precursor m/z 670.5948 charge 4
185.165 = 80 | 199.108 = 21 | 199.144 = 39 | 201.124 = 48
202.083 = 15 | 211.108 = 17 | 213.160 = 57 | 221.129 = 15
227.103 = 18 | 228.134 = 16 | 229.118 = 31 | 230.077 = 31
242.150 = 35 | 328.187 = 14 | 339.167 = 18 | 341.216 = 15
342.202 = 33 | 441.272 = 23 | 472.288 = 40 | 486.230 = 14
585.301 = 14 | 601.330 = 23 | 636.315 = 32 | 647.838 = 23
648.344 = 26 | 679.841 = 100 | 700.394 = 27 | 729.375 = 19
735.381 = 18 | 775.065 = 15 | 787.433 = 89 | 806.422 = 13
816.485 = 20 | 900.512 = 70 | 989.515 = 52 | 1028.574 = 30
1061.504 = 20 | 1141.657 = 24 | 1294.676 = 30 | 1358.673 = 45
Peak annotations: 201.124: a2 | 211.108: b2-H2O | 229.118: b2 | 339.167: b3-H2O | 486.230: y4 | 585.301: y5 | 775.065: y21^3 | 989.515: y9
Putative peptide: EVQPETGIIHVVEQMPGHIVHSDK - 60%
Precursor neutral mass: 2678.350 Da

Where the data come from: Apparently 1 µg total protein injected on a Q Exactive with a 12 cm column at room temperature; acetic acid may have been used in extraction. Proteins were digested with trypsin. Fragmentation was carried out by HCD.